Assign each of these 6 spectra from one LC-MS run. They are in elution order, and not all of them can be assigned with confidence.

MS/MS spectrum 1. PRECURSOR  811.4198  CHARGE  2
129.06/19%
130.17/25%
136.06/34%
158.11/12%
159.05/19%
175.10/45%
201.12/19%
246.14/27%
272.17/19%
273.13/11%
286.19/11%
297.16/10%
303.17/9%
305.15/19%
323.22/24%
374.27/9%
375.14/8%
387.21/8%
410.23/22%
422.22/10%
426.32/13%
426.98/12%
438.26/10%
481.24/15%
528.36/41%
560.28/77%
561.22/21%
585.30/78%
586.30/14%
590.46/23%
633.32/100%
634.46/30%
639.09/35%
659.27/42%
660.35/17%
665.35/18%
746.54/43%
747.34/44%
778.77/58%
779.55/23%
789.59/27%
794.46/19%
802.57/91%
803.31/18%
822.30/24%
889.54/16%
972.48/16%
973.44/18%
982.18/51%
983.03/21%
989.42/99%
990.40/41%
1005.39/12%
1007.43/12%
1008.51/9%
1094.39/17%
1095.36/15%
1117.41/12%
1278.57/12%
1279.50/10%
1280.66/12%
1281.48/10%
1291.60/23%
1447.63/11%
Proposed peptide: EAIYRQLDQTTQR - 0.99
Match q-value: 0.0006
Residues whose order the peaks leave open: I3-R5, Q6-Q9
Peak identities:
y(5) or b(5)	633.32
y(8)	989.42
p-H2O²⁺	802.57
y(1)	175.10
y(12)²⁺	747.34
y(8) M+1	990.40
imm Y	136.06
y(10)-NH3	1291.60
b(2)	201.12
b(8)-NH3 or y(8)-NH3	972.48
b(9)	1117.41
y(1)-NH3	158.11
b(12)	1447.63
a(3)	286.19
b(3)-NH3	297.16
y(2)	303.17
y(3)-NH3	387.21

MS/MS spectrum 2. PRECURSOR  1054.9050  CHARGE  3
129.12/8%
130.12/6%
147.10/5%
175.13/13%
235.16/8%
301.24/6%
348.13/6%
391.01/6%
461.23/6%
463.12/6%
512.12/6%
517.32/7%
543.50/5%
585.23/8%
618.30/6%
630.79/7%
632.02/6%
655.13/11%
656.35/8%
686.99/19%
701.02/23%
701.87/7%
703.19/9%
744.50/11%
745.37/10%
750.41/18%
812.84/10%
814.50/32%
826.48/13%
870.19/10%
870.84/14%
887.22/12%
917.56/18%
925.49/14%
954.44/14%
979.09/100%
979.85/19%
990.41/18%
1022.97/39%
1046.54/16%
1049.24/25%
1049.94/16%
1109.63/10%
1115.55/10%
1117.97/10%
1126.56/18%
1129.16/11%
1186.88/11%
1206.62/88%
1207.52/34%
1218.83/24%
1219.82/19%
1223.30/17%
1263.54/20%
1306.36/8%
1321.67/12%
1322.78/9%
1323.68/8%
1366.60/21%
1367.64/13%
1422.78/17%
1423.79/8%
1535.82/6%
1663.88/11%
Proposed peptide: GLKERYELHHHVQITDPAIVAAATLSHR - 0.90
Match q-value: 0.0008
Residues whose order the peaks leave open: G1-H9, A18-I19, A21-T24, L25-H27
Peak identities:
b(16)²⁺	979.09
y(12)	1206.62
y(12) M+1	1207.52
b(13)²⁺	814.50
p-H2O³⁺	1049.24
b(11)²⁺	701.02
b(10)	1263.54
b(9)	1126.56
b(12)²⁺	750.41
y(14)	1422.78
y(9)	925.49
b(14)²⁺	870.84
y(1)	175.13
y(8)	826.48
y(13)	1321.67
y(16)	1663.88
y(11)	1109.63
y(13) M+1	1322.78
y(14) M+1	1423.79
y(9)²⁺	463.12
y(4)	512.12
y(15)	1535.82

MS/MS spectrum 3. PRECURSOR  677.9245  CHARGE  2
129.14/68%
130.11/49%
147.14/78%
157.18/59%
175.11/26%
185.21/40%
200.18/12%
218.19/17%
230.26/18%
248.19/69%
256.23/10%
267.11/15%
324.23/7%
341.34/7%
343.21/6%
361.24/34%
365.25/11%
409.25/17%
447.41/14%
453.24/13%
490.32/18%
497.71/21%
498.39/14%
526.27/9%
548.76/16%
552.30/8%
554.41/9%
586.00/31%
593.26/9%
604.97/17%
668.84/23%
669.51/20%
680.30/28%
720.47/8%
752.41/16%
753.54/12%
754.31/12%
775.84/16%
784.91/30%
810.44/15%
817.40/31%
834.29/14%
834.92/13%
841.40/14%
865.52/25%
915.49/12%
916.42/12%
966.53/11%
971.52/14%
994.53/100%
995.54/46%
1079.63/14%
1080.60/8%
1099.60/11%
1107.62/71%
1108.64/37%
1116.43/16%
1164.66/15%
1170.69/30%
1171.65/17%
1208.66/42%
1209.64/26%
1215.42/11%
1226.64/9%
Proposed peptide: AIAQLRVIELTK - 0.99
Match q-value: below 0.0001
Residues whose order the peaks leave open: A1-I2, L5-V7
Peak identities:
b(9)	994.53
y(1)	147.14
b(10)	1107.62
y(2)	248.19
y(1)-H2O	129.14
a(2)	157.18
b(9) M+1	995.54
b(11)	1208.66
b(2)	185.21
b(10) M+1	1108.64
y(3)	361.24
y(10)²⁺	586.00
y(10)	1170.69
b(11) M+1	1209.64
b(8)	865.52
p-H2O²⁺	668.84
y(4)	490.32
y(10) M+1	1171.65
b(11)²⁺	604.97
b(7)	752.41
y(8)	971.52
y(9)	1099.60
b(3)	256.23
b(10)²⁺	554.41
y(3)-H2O	343.21

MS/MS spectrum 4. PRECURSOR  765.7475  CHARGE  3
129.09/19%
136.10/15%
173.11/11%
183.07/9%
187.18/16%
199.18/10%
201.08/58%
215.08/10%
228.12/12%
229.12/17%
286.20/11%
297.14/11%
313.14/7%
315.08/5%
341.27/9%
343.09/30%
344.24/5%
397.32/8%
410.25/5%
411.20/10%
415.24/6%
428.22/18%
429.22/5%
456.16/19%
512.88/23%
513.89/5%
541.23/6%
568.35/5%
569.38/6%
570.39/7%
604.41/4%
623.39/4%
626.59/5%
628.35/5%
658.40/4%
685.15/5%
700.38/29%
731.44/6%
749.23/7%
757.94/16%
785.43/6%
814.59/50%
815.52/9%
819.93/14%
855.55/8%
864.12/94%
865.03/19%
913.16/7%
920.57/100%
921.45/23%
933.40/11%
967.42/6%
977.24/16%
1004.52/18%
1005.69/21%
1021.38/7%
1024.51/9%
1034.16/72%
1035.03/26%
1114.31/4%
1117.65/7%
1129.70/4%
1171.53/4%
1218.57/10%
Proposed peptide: DLGGLIVIDFIDMTPVRHQR - 0.99
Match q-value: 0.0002
Residues whose order the peaks leave open: D1-L2, F10-D12, M13-R20
Peak identities:
y(15)²⁺	920.57
y(14)²⁺	864.12
y(18)²⁺	1034.16
a(2)	201.08
y(13)²⁺	814.59
b(4)	343.09
y(11)²⁺	700.38
y(8)²⁺	512.88
y(17)²⁺	1005.69
b(5)	456.16
a(5)	428.22
b(2)	229.12
y(16)²⁺	977.24
y(12)²⁺	757.94
b(3)	286.20
y(8)	1024.51
b(6)	569.38
a(4)	315.08

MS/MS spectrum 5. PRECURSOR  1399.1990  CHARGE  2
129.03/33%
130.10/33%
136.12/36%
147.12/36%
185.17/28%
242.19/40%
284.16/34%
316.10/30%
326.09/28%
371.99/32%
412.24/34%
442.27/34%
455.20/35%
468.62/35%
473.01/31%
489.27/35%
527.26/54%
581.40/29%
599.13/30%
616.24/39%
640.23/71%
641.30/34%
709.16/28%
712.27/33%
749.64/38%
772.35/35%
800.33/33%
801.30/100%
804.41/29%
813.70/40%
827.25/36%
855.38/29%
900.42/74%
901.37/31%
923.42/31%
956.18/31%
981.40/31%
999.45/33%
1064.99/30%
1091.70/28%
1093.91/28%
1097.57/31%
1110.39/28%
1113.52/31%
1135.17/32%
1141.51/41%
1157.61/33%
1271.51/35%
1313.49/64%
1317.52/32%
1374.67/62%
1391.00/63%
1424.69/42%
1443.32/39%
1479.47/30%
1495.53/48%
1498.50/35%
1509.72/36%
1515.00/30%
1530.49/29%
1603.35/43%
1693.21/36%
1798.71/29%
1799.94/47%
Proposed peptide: LGAMATINQVIDQETAQLVAEEMGHK - 0.90
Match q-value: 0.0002
Residues whose order the peaks leave open: L1-A3, M4-N8, Q9-V10, I11-E14, T15-A16, Q17-V19, A20-G24
Peak identities:
y(7)	801.30
y(8) or b(9)	900.42
b(7)-H2O	640.23
y(12)	1313.49
b(6)-H2O	527.26
y(10)	1141.51
b(3)	242.19
y(1)	147.12
b(8)	772.35
y(2)	284.16
b(7)-H2O M+1	641.30
y(1)-H2O	129.03
b(10)	999.45
b(10)-H2O	981.40
y(16)	1798.71

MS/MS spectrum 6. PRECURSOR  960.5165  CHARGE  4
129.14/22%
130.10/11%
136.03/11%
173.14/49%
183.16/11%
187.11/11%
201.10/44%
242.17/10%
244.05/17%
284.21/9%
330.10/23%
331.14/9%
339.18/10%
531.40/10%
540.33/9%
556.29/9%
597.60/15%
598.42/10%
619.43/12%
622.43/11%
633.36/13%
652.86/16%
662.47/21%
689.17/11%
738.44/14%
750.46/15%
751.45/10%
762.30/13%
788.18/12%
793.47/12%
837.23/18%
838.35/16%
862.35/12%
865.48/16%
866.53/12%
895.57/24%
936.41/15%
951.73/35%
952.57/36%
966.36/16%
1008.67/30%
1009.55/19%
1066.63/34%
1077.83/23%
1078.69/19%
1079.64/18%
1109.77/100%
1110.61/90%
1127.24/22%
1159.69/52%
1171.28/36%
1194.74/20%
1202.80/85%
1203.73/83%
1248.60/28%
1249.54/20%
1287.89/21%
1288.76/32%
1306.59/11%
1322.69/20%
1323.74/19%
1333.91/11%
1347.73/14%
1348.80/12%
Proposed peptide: SIEPLKVALQDAGLSVSDIDDVILVGGQTRMPM(ox)VQK - 0.65; or SIEPLKVALQDAGLSVSDIDDVILVGGQTRM(ox)PMVQK - 0.25
Peak identities (first sequence):
y(20)²⁺	1109.77
y(22)²⁺	1202.80
a(2)	173.14
b(2)	201.10
b(9) or y(17)²⁺	951.73
y(18)²⁺	1008.67
y(11)	1248.60
b(3)	330.10
b(11)	1194.74
y(11) M+1	1249.54
b(13)	1322.69
b(13) M+1	1323.74
y(15)²⁺	837.23
b(7)-NH3	750.46
y(12)	1347.73
b(12)²⁺	633.36
y(12) M+1	1348.80
b(2)-H2O	183.16
b(5)	540.33

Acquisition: The protein sample was treated with trypsin for digestion. Fragmentation by HCD; spectra measured on Orbitrap Fusion. Fragments were measured at unit resolution, so match them within 0.5 m/z.